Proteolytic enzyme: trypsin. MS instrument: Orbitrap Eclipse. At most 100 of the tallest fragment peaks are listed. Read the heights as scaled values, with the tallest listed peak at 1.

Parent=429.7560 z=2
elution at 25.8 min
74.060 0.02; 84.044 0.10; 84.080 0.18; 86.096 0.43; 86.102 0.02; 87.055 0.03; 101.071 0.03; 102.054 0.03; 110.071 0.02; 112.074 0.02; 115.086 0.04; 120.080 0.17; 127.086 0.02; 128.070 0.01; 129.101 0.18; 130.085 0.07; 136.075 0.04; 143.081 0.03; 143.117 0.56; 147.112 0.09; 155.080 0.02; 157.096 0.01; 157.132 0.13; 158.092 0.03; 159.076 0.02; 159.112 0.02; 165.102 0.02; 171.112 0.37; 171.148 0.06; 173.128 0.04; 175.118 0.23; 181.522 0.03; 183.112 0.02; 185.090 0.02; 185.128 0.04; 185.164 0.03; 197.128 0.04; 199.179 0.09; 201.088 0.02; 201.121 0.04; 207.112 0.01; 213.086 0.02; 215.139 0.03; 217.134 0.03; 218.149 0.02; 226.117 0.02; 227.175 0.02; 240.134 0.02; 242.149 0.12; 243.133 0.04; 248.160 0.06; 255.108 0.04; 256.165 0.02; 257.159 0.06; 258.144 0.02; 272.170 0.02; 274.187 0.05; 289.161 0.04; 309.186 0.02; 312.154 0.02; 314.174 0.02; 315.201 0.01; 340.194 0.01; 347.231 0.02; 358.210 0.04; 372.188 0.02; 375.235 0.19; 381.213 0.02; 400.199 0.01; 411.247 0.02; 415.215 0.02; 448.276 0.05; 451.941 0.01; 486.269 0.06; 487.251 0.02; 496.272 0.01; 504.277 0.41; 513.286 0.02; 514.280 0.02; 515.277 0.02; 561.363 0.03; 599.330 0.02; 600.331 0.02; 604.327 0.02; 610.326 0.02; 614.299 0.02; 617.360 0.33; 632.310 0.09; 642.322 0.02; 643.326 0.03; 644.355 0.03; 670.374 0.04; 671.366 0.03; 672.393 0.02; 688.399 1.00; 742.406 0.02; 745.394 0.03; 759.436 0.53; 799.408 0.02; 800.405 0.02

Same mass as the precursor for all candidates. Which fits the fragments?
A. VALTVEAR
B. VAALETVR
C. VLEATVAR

Pick B, VAALETVR. Matches among the b and y ions: 4 for A, 10 for B and 3 for C.

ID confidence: very high
Annotation: y1 175.118, y2 274.187, y3 375.235, y4 504.277, y5 617.360, y5++ 309.186, y6 688.399, y7 759.436, b2 171.112, b3 242.149, y1-NH3 158.092, y2-NH3 257.159, y3-NH3 358.210, y4-H2O 486.269, y4-NH3 487.251, y5-NH3 600.331, y6-NH3 671.366, y7-NH3 742.406, a2 143.117, AA-CO internal 115.086, AA internal 143.081, AL-CO internal 157.132, TV-CO internal 173.128, TV-H2O internal 183.112, AL internal 185.128, TV internal 201.121, LE-CO internal 215.139, LE internal 243.133, AAL internal 256.165, ALET internal 415.215, immonium T 74.060, immonium E-H2O 84.044, immonium L/I 86.096, immonium E 102.054